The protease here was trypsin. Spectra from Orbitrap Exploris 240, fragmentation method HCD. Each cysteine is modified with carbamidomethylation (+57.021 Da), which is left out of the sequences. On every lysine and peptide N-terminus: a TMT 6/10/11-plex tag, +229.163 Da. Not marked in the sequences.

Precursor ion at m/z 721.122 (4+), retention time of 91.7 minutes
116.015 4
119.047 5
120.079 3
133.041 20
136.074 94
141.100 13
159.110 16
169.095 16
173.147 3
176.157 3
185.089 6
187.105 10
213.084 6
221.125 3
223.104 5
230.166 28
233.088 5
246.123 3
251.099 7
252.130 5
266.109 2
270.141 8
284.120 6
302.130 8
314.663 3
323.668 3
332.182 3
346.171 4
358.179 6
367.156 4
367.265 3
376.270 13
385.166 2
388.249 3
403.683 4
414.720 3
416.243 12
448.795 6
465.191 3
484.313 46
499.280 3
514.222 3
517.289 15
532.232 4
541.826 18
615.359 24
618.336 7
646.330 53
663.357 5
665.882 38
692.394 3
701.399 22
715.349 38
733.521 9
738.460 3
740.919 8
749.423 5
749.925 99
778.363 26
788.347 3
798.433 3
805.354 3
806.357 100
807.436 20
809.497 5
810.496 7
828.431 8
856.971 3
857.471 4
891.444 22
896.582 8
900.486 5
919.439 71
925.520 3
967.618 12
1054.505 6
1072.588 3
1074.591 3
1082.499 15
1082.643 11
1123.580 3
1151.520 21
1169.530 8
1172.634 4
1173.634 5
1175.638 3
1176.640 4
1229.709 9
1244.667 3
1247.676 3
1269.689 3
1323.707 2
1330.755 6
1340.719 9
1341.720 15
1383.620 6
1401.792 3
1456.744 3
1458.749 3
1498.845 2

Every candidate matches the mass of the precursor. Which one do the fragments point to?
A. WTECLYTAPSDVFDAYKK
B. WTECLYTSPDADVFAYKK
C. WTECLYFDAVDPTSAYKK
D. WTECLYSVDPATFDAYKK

Option D. Match counts for b and y ions: 18 for A, 14 for B, 14 for C and 28 for D.

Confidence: firm, 99%
Annotated peaks:
m/z 376.270: y1
m/z 733.521: y2
m/z 367.265: y2²⁺
m/z 896.582: y3
m/z 448.795: y3²⁺
m/z 967.618: y4
m/z 484.313: y4²⁺
m/z 1082.643: y5
m/z 541.826: y5²⁺
m/z 1229.709: y6
m/z 615.359: y6²⁺
m/z 1330.755: y7
m/z 665.882: y7²⁺
m/z 1401.792: y8
m/z 701.399: y8²⁺
m/z 1498.845: y9
m/z 749.925: y9²⁺
m/z 807.436: y10²⁺
m/z 856.971: y11²⁺
m/z 900.486: y12²⁺
m/z 416.243: b1
m/z 517.289: b2
m/z 646.330: b3
m/z 806.357: b4
m/z 919.439: b5
m/z 1082.499: b6
m/z 1169.530: b7
m/z 1383.620: b9
m/z 692.394: y8-H2O²⁺
m/z 740.919: y9-H2O²⁺
m/z 798.433: y10-H2O²⁺
m/z 499.280: b2-H2O
m/z 788.347: b4-H2O
m/z 1151.520: b7-H2O
m/z 388.249: a1
m/z 618.336: a3
m/z 778.363: a4
m/z 891.444: a5
m/z 1054.505: a6
m/z 141.100: int. PA-CO
m/z 159.110: int. SV-CO
m/z 169.095: int. PA
m/z 185.089: int. DP-CO
m/z 187.105: int. SV
m/z 213.084: int. DP
m/z 223.104: int. YS-CO
m/z 233.088: int. YS-H2O
m/z 251.099: int. YS
m/z 252.130: int. PAT-H2O
m/z 270.141: int. PAT
m/z 284.120: int. DPA
m/z 302.130: int. SVD
m/z 385.166: int. DPAT
m/z 465.191: int. YSVD
m/z 532.232: int. PATFD
m/z 120.079: immonium F
m/z 133.041: immonium C(cam)
m/z 136.074: immonium Y
m/z 230.166: cleaved tag
m/z 857.471: y11²⁺ M+1